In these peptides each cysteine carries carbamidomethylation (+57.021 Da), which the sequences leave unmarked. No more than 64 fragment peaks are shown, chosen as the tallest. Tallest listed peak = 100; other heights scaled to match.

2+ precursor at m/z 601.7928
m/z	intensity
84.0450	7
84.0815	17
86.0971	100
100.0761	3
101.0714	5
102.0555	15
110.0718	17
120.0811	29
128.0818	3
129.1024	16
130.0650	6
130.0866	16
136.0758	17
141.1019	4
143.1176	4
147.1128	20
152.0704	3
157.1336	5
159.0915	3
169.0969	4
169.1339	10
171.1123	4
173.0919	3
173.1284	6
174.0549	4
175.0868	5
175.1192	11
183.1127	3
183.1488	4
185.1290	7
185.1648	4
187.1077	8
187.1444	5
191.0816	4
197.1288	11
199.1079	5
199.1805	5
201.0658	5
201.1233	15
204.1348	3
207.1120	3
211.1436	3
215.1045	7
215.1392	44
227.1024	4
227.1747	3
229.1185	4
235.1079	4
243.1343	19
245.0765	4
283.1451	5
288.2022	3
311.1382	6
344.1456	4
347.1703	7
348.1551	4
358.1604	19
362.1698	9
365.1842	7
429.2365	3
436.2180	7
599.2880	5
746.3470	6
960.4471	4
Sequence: LEDVFYAW[+31.9898]K [strong]
PTMs: dioxidation on W8
Precursor mass error: +4.6 ppm
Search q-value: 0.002
From protein: Sugar phosphate transporter domain-containing protein (C29H12.2, Q18315)
Position in protein: 255-263
Observed mass: 1201.571 Da
Order not shown by the fragments: L1-E2
Fragment ions:
imm(L/I) 86.10
a(2) 215.14
imm(F) 120.08
y(1) 147.11
b(3) 358.16
b(2) 243.13
imm(Y) 136.08
imm(K-NH3) 84.08
y(1)-H2O 129.10
y(1)-NH3 130.09
imm(E) 102.06
int. DVF 362.17
int. DV-CO 187.11
y(2) 365.18
imm(E-H2O) 84.05
y(3) 436.22
y(2)-H2O 347.17
int. DV 215.10
y(5) 746.35
int. FY 311.14
y(4) 599.29
int. FY-CO 283.15
int. ED 245.08
int. YA 235.11
y(7) 960.45
y(2)-NH3 348.16
int. EDV 344.15
imm(W) 159.09
int. YA-CO 207.11

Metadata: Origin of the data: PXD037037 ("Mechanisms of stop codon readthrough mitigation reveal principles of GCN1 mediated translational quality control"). Species listed for the study: Caenorhabditis elegans and Homo sapiens. Protease used: trypsin. MS instrument: Q Exactive HF | fragmentation: HCD.